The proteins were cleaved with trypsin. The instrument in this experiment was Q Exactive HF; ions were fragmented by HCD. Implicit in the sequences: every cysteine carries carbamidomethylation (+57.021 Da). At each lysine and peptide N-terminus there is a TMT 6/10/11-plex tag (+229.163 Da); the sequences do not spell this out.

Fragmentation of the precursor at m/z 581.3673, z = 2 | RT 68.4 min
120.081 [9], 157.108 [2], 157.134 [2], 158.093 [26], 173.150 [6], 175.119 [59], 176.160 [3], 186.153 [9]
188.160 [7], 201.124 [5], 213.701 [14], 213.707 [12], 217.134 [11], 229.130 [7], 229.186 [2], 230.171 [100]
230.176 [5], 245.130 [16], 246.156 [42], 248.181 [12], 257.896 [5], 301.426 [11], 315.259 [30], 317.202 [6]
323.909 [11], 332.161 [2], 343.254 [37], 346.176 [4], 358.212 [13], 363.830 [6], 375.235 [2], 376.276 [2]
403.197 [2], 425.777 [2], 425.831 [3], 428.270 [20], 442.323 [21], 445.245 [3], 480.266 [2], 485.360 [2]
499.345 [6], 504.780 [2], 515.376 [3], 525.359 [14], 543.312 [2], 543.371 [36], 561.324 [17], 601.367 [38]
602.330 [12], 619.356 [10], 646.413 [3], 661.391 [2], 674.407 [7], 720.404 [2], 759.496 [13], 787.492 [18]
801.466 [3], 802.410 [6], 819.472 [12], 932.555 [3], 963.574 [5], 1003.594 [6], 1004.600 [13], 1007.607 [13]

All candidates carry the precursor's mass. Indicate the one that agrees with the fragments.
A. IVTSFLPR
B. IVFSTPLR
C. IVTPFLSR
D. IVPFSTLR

Answer C: IVTPFLSR. A count of matched b and y ions gives 7 for A, 5 for B, 9 for C and 5 for D.

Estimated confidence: fairly high
Fragment annotation:
* 230.17 = whole tag
* 175.12 = y1+
* 343.25 = b1+
* 543.37 = b3+
* 315.26 = a1+
* 158.09 = y1-NH3+
* 442.32 = b2+
* 787.49 = b5+
* 525.36 = b3-H2O+
* 358.21 = y3-NH3+
* 759.50 = a5+
* 819.47 = y7+
* 602.33 = y5-NH3+
* 619.36 = y5+
* 120.08 = imm F
* 346.18 = int TPF
* 515.38 = a3+
* 445.25 = int VTPF
* 801.47 = y7-H2O+
* 720.40 = y6+
* 157.11 = y1-H2O+
* 375.24 = y3+